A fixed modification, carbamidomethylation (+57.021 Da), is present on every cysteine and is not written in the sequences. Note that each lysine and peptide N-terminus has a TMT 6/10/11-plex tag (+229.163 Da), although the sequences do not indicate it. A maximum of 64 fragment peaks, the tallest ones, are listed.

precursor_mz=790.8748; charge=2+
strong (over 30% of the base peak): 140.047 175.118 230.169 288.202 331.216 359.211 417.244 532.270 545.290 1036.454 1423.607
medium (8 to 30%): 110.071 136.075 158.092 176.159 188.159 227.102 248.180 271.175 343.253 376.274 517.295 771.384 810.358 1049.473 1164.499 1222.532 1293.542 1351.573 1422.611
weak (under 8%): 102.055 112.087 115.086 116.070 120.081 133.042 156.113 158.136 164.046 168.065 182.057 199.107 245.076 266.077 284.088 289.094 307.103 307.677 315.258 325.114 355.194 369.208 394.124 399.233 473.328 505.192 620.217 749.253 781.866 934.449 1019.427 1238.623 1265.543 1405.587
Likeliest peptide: EWPEYDDEIR (near certain)
Mods: only the fixed ones
Elemental formula: C68[13C]4H102N15[15N]O24
Theoretical neutral mass: 1579.7357 Da
Error: -0.4 ppm
Matched intensity: 73%
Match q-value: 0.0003
Measured neutral mass: 1579.735 Da
Interpreted peaks: 175.118 y1+ | 288.202 y2+ | 417.244 y3+ | 532.270 y4+ | 810.358 y6+ | 1036.454 y8+ | 1222.532 y9+ | 359.211 b1+ | 545.290 b2+ | 771.384 b4+ | 934.449 b5+ | 1049.473 b6+ | 1164.499 b7+ | 1293.542 b8+ | 158.092 y1-NH3+ | 271.175 y2-NH3+ | 399.233 y3-H2O+ | 1019.427 y8-NH3+ | 331.216 a1+ | 517.295 a2+ | 1265.543 a8+ | 781.866 precursor-H2O++ | 199.107 PE-CO internal | 227.102 PE internal | 245.076 DE internal | 394.124 YDD internal | 505.192 PEYD internal | 620.217 PEYDD internal | 102.055 immonium E | 112.087 immonium R-NH3 | 136.075 immonium Y | 230.169 cleaved tag

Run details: Sample origin: Nematostella vectensis. The proteins were cleaved with trypsin. The mass spectrometer used for acquisition was Q Exactive.